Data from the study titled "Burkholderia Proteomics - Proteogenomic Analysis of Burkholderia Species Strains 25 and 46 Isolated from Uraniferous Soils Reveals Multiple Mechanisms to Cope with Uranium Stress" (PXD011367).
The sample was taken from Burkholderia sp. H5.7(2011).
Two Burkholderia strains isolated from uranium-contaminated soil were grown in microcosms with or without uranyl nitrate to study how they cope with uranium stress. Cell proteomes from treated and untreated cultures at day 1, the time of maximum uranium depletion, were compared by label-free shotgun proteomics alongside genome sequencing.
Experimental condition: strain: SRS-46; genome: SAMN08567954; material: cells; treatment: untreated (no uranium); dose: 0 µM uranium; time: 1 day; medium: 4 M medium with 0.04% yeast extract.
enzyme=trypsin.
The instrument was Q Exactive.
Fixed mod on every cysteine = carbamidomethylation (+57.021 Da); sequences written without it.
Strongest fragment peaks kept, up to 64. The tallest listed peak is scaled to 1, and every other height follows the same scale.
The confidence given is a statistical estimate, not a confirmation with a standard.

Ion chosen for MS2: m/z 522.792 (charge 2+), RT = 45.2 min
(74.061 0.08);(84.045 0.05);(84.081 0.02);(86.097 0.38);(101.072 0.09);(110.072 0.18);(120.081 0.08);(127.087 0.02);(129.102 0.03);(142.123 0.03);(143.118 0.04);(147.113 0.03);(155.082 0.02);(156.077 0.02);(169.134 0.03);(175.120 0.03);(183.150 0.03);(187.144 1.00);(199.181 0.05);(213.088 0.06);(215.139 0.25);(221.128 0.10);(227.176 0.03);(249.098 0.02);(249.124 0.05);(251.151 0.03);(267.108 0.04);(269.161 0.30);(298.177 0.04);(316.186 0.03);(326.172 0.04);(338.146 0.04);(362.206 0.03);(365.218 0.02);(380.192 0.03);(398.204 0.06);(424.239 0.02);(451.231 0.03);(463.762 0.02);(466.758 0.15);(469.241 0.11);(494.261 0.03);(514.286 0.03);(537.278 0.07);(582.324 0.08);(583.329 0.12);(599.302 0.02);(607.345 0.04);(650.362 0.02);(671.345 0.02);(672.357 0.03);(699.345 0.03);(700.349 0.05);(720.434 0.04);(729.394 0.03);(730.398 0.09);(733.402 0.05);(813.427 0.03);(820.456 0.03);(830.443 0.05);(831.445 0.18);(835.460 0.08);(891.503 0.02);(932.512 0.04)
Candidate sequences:
1. TLTFLAEHL | near certain
PTMs: none
Monoisotopic mass: 1043.5651 Da
Matched intensity: 63%
Bond coverage: 6 of 8
Measured neutral mass: 1043.569 Da
Residues the ladder does not order: T1-L2, H8-L9
Assignments: {"a2": 187.144, "immonium L/I": 86.097, "y2": 269.161, "b2": 215.139, "immonium H": 110.072, "y4": 469.241, "internal-TF-CO": 221.128, "y5": 582.324, "immonium F": 120.081, "a1": 74.061, "y3": 398.204, "immonium E-H2O": 84.045, "y7": 830.443, "internal-TF": 249.124, "b3-H2O": 298.177, "internal-EH": 267.108, "internal-AEH": 338.146, "b3": 316.186, "y3-H2O": 380.192, "y2-H2O": 251.151, "y6": 729.394, "y4-H2O": 451.231, "internal-LTF": 362.206, "internal-EH-H2O": 249.098}
Likely co-fragmented peptide: LPDLIEFAK, 2+, precursor 523.30. Ions: y1 147.113, b3 326.172, y3 365.218, y4 494.261, y5 607.345, y6 720.434, y7 835.460, y8 932.512